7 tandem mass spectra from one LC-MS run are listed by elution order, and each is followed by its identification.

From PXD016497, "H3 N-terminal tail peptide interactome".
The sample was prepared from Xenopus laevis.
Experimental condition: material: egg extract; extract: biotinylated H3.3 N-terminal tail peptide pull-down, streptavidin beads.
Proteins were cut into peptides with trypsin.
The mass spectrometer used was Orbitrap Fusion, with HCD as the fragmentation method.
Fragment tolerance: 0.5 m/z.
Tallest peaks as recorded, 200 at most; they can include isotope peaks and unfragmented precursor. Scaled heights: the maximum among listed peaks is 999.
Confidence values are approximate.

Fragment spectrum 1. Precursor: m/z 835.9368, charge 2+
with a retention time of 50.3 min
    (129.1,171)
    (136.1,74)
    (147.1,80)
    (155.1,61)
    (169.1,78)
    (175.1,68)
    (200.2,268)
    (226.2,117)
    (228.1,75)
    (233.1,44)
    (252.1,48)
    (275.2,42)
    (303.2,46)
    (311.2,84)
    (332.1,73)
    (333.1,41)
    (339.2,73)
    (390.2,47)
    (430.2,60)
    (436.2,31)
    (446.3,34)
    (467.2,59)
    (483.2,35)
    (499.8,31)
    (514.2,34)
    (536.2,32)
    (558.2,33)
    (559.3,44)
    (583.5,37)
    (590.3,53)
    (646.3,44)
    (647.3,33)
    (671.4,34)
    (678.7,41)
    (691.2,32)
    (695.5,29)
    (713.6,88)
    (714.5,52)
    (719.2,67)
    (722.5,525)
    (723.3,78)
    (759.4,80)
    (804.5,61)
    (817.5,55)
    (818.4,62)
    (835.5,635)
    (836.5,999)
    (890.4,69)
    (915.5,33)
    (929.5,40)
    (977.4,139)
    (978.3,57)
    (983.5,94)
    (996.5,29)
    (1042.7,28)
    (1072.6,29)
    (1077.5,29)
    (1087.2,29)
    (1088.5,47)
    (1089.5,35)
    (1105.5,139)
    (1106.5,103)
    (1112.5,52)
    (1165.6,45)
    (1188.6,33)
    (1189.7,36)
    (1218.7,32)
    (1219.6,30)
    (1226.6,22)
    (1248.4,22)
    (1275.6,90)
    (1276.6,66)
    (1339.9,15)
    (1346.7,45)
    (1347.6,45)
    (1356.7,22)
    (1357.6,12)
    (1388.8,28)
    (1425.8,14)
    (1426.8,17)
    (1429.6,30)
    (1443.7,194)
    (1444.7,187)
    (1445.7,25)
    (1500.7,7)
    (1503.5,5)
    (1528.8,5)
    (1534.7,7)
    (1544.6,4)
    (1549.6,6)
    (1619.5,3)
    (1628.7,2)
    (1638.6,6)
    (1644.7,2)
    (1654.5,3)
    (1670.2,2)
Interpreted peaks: 175.1 -> y1, 303.2 -> y2, 759.4 -> y6, 890.4 -> y7, 977.4 -> y8, 1105.5 -> y9, 1218.7 -> y10, 1275.6 -> y11, 1346.7 -> y12, 1443.7 -> y13, 722.5 -> y13^2+, 228.1 -> b2, 1088.5 -> y9-NH3, 1425.8 -> y13-H2O, 1426.8 -> y13-NH3, 436.2 -> b5-NH3, 200.2 -> a2, 978.3 -> y8 isotope, 1089.5 -> y9-NH3 isotope, 1106.5 -> y9 isotope, 1219.6 -> y10 isotope, 1276.6 -> y11 isotope, 1347.6 -> y12 isotope, 1444.7 -> y13 isotope
Suggested sequence: NIPAGLQSMNQTLQR
Posterior probability: 0.99
Calculated mass: 1669.8570 Da
Intensity explained: 35%
Observed mass: 1669.859 Da
Residues the ladder does not order: N1-I2, N10-L13

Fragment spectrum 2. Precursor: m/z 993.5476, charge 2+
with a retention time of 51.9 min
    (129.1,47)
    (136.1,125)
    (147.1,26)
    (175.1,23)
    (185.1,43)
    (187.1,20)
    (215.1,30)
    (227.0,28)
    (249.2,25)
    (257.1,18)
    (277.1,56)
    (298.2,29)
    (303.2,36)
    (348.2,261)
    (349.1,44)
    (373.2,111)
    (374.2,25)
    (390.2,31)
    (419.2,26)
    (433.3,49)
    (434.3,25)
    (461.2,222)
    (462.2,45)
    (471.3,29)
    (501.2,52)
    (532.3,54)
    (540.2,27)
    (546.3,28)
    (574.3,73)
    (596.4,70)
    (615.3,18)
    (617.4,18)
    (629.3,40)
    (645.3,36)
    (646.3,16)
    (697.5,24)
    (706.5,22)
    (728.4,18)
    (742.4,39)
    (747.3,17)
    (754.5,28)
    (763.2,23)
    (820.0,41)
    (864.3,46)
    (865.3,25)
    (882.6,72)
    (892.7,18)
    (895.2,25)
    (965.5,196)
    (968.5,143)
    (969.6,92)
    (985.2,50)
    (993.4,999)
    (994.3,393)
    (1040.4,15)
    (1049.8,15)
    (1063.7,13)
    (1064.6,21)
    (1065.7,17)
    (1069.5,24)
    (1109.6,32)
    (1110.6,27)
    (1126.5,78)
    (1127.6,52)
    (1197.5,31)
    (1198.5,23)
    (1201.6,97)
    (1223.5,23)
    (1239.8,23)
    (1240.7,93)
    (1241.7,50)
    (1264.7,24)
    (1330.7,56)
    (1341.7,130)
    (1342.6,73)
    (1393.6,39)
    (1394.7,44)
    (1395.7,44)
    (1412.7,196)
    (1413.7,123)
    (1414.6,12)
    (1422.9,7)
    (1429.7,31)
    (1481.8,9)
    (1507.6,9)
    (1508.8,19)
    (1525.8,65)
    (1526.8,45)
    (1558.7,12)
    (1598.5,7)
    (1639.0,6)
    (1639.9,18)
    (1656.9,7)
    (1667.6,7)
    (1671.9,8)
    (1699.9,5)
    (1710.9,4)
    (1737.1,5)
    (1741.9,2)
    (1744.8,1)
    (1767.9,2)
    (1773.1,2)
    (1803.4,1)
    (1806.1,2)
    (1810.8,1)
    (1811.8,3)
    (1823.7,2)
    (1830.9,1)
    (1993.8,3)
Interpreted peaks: 147.1 -> y1, 373.2 -> y3, 501.2 -> y4, 629.3 -> y5, 742.4 -> y6, 968.5 -> y8, 1069.5 -> y9, 1126.5 -> y10, 1240.7 -> y11, 1341.7 -> y12, 1412.7 -> y13, 1525.8 -> y14, 1639.0 -> y15, 820.0 -> y15^2+, 185.1 -> b2, 348.2 -> b3, 461.2 -> b4, 574.3 -> b5, 645.3 -> b6, 1710.9 -> b16, 129.1 -> y1-H2O, 1109.6 -> y10-NH3, 1223.5 -> y11-NH3, 1394.7 -> y13-H2O, 1508.8 -> y14-NH3, 754.5 -> y14-H2O^2+, 892.7 -> y16-H2O^2+, 728.4 -> b7-H2O, 433.3 -> a4, 546.3 -> a5, 617.4 -> a6, 136.1 -> Y immonium, 374.2 -> y3 isotope, 462.2 -> b4 isotope, 646.3 -> b6 isotope, 969.6 -> y8 isotope, 1110.6 -> y10-NH3 isotope, 1127.6 -> y10 isotope, 1241.7 -> y11 isotope, 1342.6 -> y12 isotope, 1413.7 -> y13 isotope, 1526.8 -> y14 isotope
Suggested sequence: ALYLIATNGTPELQKPEK
Posterior probability: 0.99
Calculated mass: 1985.0833 Da
Intensity explained: 47%
Observed mass: 1985.081 Da
Residues the ladder does not order: A1-L2, P11-E12

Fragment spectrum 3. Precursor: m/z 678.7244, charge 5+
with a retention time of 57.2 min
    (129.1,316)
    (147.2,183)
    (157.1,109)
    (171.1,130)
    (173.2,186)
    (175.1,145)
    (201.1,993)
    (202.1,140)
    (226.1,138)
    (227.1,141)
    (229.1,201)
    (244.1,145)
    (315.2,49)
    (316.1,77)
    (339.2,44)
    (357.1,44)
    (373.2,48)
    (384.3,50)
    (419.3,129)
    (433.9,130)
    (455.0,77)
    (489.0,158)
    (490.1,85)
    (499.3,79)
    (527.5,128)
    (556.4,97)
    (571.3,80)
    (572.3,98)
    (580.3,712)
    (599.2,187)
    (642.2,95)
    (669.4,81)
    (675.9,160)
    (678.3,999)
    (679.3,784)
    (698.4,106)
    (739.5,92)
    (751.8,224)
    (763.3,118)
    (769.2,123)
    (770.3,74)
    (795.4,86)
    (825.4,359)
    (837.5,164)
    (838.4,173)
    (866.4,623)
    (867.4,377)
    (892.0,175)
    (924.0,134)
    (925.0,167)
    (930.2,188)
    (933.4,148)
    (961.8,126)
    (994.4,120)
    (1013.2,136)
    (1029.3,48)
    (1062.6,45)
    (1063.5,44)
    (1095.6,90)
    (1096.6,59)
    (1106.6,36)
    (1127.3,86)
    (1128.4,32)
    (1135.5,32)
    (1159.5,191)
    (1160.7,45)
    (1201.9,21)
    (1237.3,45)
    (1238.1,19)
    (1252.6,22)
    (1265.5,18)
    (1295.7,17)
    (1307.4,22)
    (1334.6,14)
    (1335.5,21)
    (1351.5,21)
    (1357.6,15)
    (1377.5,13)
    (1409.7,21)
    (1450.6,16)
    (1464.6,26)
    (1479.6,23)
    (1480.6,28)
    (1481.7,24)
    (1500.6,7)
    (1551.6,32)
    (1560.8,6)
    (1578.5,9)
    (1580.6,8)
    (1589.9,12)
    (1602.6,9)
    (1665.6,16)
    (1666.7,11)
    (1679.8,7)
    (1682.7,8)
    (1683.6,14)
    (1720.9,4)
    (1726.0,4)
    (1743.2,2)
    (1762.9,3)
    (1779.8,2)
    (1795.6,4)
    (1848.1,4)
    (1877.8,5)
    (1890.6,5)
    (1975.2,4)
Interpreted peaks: 175.1 -> y1, 599.2 -> y5, 698.4 -> y6, 769.2 -> y7, 866.4 -> y8, 433.9 -> y8^2+, 994.4 -> y9, 930.2 -> y16^2+, 763.3 -> y20^3+, 1201.9 -> y21^2+, 1237.3 -> y22^2+, 825.4 -> y22^3+, 229.1 -> b2, 316.1 -> b3, 201.1 -> a2, 157.1 -> y1-H2O or y2^2+, 770.3 -> y7 isotope, 867.4 -> y8 isotope
Suggested sequence: DISSSLNSLADSNAREFEDESKQPAVGETHR
Posterior probability: 0.99
Calculated mass: 3388.5767 Da
Intensity explained: 33%
Observed mass: 3388.586 Da
Residues the ladder does not order: D1-I2, S4-L9, S12-R15, E16-K22, G27-H30

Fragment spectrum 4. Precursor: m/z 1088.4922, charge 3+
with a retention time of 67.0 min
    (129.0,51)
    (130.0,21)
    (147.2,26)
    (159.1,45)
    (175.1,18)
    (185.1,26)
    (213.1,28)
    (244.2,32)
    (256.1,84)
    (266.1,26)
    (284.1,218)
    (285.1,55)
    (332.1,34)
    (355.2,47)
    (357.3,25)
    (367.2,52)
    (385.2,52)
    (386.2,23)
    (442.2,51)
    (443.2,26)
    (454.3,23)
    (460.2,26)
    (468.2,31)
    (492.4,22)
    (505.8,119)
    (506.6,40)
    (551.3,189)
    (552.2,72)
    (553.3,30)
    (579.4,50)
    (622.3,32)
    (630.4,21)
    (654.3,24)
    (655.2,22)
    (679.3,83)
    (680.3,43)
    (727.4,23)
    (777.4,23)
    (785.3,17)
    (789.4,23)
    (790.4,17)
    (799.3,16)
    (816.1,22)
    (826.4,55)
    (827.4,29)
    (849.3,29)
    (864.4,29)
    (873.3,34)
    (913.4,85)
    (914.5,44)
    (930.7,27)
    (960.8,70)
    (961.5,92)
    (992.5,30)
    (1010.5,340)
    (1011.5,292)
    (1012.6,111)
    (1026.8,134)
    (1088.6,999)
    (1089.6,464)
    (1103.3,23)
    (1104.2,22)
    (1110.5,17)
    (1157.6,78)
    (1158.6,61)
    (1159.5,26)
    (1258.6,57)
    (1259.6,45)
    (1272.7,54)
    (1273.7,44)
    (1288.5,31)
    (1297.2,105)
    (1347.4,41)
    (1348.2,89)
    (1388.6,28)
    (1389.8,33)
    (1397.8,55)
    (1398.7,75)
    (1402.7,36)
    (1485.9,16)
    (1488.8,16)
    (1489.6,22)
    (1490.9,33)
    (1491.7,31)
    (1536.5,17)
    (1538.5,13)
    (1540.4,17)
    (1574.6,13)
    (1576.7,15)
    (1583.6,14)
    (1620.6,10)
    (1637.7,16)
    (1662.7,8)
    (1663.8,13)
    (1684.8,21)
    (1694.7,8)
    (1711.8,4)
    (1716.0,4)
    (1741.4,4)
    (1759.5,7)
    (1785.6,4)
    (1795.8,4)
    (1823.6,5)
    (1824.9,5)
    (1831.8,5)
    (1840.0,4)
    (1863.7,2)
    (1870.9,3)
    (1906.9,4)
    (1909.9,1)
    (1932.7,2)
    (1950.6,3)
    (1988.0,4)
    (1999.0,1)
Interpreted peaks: 147.2 -> y1, 355.2 -> y3, 454.3 -> y4, 551.3 -> y5, 622.3 -> y6, 679.3 -> y7, 826.4 -> y8, 913.4 -> y9, 1010.5 -> y10, 505.8 -> y10^2+, 1157.6 -> y11, 579.4 -> y11^2+, 1272.7 -> y12, 1488.8 -> y14, 1662.7 -> y16, 1347.4 -> y26^2+, 1397.8 -> y27^2+, 1026.8 -> y29^3+, 1574.6 -> y30^2+, 1258.6 -> b12, 129.0 -> y1-H2O, 992.5 -> y10-H2O, 1388.6 -> y27-H2O^2+, 654.3 -> b6-H2O, 1583.6 -> b15-H2O, 1348.2 -> b26-H2O^2+, 256.1 -> a3, 442.2 -> a4, 284.1 -> y2 or b3, 159.1 -> W immonium, 552.2 -> y5 isotope, 680.3 -> y7 isotope, 827.4 -> y8 isotope, 914.5 -> y9 isotope, 1158.6 -> y11 isotope, 1259.6 -> b12 isotope, 1273.7 -> y12 isotope
Suggested sequence: DAPWTTGSNEKAPDMSSSEDFPSFGAPVAHK
Posterior probability: 0.99
Calculated mass: 3262.4513 Da
Intensity explained: 41%
Observed mass: 3262.455 Da
Residues the ladder does not order: P3-W4, T6-A12, P13-M15, S18-E19, A29-H30

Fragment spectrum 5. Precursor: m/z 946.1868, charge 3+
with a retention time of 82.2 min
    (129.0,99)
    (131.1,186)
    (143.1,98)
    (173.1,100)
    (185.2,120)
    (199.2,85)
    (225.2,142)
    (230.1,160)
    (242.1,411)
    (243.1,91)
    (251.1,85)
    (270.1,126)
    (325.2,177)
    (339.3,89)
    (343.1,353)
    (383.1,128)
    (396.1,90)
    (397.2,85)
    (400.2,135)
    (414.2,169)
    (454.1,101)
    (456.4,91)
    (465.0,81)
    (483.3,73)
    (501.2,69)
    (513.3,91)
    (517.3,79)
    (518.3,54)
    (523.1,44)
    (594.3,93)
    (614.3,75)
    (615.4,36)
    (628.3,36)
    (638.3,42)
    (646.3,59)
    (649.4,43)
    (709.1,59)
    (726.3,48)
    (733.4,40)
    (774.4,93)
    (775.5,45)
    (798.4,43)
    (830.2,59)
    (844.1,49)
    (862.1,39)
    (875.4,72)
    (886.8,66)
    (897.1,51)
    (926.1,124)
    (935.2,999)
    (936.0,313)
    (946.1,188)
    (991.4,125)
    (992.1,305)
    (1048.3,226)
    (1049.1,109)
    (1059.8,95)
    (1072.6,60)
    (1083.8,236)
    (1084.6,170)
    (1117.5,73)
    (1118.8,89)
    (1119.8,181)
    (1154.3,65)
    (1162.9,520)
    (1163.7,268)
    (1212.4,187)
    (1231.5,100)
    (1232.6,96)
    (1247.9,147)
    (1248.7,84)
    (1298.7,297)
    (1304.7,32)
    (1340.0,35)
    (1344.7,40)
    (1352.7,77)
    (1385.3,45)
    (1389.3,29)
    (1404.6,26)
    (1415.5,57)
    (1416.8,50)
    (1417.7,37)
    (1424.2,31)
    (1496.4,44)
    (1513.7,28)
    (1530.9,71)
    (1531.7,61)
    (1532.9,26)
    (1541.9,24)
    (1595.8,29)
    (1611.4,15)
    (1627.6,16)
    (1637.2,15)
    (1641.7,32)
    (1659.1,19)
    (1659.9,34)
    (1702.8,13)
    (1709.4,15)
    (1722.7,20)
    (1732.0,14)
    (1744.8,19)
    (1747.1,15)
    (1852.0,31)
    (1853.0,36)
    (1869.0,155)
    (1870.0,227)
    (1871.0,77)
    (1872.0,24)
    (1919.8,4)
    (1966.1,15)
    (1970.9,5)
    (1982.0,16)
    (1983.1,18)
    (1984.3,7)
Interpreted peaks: 517.3 -> y4, 646.3 -> y5, 774.4 -> y7, 875.4 -> y8, 1117.5 -> y10, 1231.5 -> y11, 1344.7 -> y12, 1415.5 -> y13, 1530.9 -> y14, 830.2 -> y15^2+, 1869.0 -> y17, 935.2 -> y17^2+, 1982.0 -> y18, 991.4 -> y18^2+, 1048.3 -> y19^2+, 1083.8 -> y20^2+, 1162.9 -> y22^2+, 1212.4 -> y23^2+, 1247.9 -> y24^2+, 1298.7 -> y25^2+, 242.1 -> b2, 343.1 -> b3, 414.2 -> b4, 513.3 -> b5, 129.0 -> y1-H2O, 628.3 -> y5-H2O, 1513.7 -> y14-NH3, 1852.0 -> y17-NH3, 926.1 -> y17-H2O^2+, 225.2 -> b2-NH3, 325.2 -> b3-H2O, 396.1 -> b4-H2O, 775.5 -> y7 isotope, 1232.6 -> y11 isotope, 1531.7 -> y14 isotope, 1853.0 -> y17-NH3 isotope, 1983.1 -> y18 isotope
Suggested sequence: IQTAVSAALLPLQDALNKNTGAEELQK
Posterior probability: 0.99
Calculated mass: 2835.5342 Da
Intensity explained: 50%
Observed mass: 2835.539 Da
Residues the ladder does not order: I1-Q2, S6-A7, P11-L12, K18-N19, G21-A22, E24-K27

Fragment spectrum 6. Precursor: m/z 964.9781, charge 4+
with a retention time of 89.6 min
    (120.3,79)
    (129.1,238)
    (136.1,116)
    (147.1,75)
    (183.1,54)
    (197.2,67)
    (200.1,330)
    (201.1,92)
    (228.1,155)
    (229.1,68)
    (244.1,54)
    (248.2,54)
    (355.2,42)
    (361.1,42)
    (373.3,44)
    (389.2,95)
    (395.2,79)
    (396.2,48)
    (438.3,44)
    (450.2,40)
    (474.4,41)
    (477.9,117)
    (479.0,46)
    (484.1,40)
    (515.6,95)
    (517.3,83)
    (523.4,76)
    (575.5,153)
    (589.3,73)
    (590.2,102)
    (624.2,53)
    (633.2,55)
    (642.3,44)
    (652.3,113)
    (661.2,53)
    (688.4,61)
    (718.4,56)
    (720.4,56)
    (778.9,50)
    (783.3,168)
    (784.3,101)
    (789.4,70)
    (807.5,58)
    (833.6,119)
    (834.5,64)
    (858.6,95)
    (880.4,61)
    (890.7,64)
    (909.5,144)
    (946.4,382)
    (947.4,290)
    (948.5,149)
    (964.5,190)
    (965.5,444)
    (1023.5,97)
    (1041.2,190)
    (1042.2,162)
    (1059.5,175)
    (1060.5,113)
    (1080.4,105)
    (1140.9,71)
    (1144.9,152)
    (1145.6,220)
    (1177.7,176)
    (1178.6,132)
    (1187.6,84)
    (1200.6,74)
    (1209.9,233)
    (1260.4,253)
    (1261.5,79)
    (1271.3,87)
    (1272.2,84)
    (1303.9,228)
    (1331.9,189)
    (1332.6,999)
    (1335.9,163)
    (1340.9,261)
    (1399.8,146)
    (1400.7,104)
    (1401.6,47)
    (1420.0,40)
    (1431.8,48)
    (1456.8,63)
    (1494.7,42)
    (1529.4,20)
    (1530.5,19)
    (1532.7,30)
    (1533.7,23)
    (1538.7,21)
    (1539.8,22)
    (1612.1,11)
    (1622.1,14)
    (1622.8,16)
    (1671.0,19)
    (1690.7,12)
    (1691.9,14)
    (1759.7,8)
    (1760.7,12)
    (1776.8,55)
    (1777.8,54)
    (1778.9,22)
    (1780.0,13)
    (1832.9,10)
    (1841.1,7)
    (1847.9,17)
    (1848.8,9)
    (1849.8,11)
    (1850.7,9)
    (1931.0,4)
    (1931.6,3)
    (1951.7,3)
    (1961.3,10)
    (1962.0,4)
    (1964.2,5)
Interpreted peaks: 147.1 -> y1, 395.2 -> y3, 523.4 -> y4, 652.3 -> y5, 783.3 -> y6, 946.4 -> y7, 1059.5 -> y8, 1187.6 -> y9, 1431.8 -> y11, 1532.7 -> y12, 1776.8 -> y14, 1340.9 -> y23^2+, 389.2 -> b3, 517.3 -> b4, 450.2 -> b8^2+, 515.6 -> b9^2+, 1177.7 -> b10, 589.3 -> b10^2+, 880.4 -> b16^2+, 1041.2 -> b19^2+, 1271.3 -> b23^2+, 1335.9 -> b24^2+, 1399.8 -> b25^2+, 129.1 -> y1-H2O, 136.1 -> Y immonium, 784.3 -> y6 isotope, 947.4 -> y7 isotope, 1060.5 -> y8 isotope, 1178.6 -> b10 isotope, 1533.7 -> y12 isotope, 1777.8 -> y14 isotope
Suggested sequence: KFLKPNGNMFPTIGDVHLAPFTDEQLYMEQFTK
Posterior probability: 0.99
Calculated mass: 3855.9004 Da
Intensity explained: 35%
Observed mass: 3855.883 Da
Residues the ladder does not order: K1-L3, P5-N8, P11-V16, H17-A19, P20-F21, F31-T32

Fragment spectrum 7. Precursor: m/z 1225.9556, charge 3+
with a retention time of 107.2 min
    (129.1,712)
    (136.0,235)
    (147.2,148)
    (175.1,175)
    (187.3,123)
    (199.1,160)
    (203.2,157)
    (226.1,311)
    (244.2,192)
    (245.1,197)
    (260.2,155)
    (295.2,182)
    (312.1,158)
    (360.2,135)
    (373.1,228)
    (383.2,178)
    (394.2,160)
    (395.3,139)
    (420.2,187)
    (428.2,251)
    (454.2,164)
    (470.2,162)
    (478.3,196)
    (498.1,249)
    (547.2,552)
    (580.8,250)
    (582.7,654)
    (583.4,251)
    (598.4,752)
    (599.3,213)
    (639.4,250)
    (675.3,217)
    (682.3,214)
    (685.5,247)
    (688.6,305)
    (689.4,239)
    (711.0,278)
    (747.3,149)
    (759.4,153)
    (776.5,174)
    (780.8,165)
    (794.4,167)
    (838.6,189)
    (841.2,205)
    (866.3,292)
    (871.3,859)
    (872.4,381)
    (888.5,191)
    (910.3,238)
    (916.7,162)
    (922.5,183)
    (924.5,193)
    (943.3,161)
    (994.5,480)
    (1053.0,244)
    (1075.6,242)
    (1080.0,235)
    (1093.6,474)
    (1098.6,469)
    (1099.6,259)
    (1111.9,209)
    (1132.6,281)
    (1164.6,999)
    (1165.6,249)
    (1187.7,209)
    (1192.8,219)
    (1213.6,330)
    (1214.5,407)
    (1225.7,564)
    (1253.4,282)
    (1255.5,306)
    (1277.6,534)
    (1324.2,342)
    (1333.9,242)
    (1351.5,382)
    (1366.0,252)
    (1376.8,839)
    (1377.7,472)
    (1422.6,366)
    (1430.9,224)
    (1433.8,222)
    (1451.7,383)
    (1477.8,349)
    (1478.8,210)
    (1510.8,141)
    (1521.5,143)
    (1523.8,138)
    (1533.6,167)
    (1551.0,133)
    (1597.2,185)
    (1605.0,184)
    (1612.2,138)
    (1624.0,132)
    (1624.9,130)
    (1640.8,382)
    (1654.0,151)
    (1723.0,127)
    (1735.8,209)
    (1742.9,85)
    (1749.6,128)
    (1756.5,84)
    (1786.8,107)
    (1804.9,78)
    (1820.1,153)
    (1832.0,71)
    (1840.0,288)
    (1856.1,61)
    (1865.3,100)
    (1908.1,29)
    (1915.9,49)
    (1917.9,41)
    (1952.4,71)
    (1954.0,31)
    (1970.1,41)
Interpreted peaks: 147.2 -> y1, 260.2 -> y2, 187.3 -> y3^2+, 598.4 -> y5, 685.5 -> y6, 871.3 -> y8, 1098.6 -> y10, 1213.6 -> y11, 1477.8 -> y13, 1640.8 -> y14, 1970.1 -> y17, 866.3 -> b7, 994.5 -> b8, 1093.6 -> b9, 547.2 -> b9^2+, 1164.6 -> b10, 582.7 -> b10^2+, 1277.6 -> b11, 639.4 -> b11^2+, 1433.8 -> b13, 129.1 -> y1-H2O, 1510.8 -> y28-H2O^2+, 1075.6 -> b9-H2O, 1804.9 -> b17-NH3, 1917.9 -> b18-NH3, 1756.5 -> b32-H2O^2+, 1376.8 -> y12 or b12, 136.0 -> Y immonium, 599.3 -> y5 isotope, 872.4 -> y8 isotope, 1099.6 -> y10 isotope, 1165.6 -> b10 isotope, 1478.8 -> y13 isotope
Suggested sequence: SWLHNDLQVALVGSSVDLTYTYDNLGESPQILK
Posterior probability: 0.99
Calculated mass: 3674.8468 Da
Intensity explained: 42%
Observed mass: 3674.845 Da
Residues the ladder does not order: S1-L7, V12-G13, S14-V16, D17-T19, T21-Y22, N24-L25, G26-E27, P29-Q30